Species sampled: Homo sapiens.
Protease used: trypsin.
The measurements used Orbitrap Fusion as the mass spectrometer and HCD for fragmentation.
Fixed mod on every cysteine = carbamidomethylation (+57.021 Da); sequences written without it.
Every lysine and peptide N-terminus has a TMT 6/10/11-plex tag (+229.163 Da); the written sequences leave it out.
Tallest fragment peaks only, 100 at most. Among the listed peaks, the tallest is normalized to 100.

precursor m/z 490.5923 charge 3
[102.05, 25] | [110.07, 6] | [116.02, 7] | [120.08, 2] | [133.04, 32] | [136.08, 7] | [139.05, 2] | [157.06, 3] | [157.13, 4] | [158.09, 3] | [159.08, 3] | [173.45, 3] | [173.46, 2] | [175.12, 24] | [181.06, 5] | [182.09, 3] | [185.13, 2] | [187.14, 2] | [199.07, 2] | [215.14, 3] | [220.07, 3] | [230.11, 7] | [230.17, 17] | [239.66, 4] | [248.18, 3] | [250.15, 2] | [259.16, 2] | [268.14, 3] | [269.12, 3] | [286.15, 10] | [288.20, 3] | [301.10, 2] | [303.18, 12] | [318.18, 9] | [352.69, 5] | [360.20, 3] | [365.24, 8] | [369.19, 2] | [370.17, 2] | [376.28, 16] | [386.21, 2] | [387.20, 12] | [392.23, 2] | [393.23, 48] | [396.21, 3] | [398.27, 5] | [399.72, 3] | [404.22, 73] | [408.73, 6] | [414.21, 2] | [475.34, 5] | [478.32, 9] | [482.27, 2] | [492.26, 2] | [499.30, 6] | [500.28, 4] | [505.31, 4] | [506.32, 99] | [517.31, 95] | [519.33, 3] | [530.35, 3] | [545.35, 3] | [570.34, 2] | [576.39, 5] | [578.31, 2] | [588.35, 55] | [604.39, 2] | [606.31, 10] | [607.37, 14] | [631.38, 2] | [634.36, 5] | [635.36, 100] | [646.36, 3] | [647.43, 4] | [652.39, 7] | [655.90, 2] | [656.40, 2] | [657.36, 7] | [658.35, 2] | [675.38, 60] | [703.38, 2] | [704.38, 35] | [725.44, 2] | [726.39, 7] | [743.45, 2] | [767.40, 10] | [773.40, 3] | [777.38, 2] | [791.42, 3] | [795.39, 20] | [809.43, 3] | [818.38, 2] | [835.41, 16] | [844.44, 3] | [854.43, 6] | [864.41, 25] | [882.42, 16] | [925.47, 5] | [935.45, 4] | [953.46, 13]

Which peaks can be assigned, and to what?
175.12 (y1) | 303.18 (y2) | 404.22 (y3) | 517.31 (y4) | 259.16 (y4++) | 588.35 (y5) | 675.38 (y6) | 835.41 (y7) | 393.23 (b1) | 506.32 (b2) | 635.36 (b3) | 795.39 (b4) | 882.42 (b5) | 953.46 (b6) | 158.09 (y1-NH3) | 286.15 (y2-NH3) | 386.21 (y3-H2O) | 387.20 (y3-NH3) | 499.30 (y4-H2O) | 500.28 (y4-NH3) | 250.15 (y4-H2O++) | 570.34 (y5-H2O) | 657.36 (y6-H2O) | 658.35 (y6-NH3) | 818.38 (y7-NH3) | 777.38 (b4-H2O) | 864.41 (b5-H2O) | 935.45 (b6-H2O) | 365.24 (a1) | 478.32 (a2) | 607.37 (a3) | 767.40 (a4) | 854.43 (a5) | 925.47 (a6) | 157.13 (internal AL-CO) | 159.08 (internal SA) | 185.13 (internal AL) | 187.14 (internal LT-CO) | 215.14 (internal LT) | 230.11 (internal TQ) | 102.05 (Imm-E) | 133.04 (Imm-C(cam)) | 136.08 (Imm-Y) | 230.17 (cleaved tag)

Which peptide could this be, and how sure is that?
YLECSALTQR, probability 99%

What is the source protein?
Ras-related C3 botulinum toxin substrate 1 (RAC1, P63000), residues 154 to 163 (not unique: other genes encoding it, 2).

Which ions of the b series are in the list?
b1, b2, b3, b4, b5 and b6.